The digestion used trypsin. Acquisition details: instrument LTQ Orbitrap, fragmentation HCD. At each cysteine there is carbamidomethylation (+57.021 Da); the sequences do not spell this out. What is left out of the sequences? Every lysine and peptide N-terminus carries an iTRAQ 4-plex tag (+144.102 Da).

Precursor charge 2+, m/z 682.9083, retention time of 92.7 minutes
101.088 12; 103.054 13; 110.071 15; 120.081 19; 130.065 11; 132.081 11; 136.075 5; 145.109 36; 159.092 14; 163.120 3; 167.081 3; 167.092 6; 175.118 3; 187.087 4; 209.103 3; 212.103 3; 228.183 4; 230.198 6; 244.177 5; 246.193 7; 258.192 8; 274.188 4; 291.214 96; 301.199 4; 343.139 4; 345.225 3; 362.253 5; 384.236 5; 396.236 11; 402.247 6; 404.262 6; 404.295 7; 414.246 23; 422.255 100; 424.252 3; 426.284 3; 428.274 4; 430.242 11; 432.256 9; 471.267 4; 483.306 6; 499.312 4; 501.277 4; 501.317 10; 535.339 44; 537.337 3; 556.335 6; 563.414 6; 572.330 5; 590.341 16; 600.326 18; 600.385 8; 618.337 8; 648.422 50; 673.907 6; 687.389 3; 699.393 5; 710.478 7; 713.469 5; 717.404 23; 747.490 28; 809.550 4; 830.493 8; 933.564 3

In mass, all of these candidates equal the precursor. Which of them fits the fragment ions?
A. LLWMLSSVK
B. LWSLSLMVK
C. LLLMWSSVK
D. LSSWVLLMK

Best fit: D

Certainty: 0.99
Ions assigned: tag ion 145.109 | W immonium 159.092 | a1 230.198 | b1 258.192 | y1-NH3 274.188 | y1 291.214 | b2 345.225 | a3 404.262 | b3-H2O 414.246 | y2 422.255 | b3 432.256 | y3 535.339 | a4 590.341 | b4-H2O 600.326 | b4 618.337 | y4 648.422 | prec-H2O++ 673.907 | b5-H2O 699.393 | b5 717.404 | y5 747.490 | b6 830.493 | y6 933.564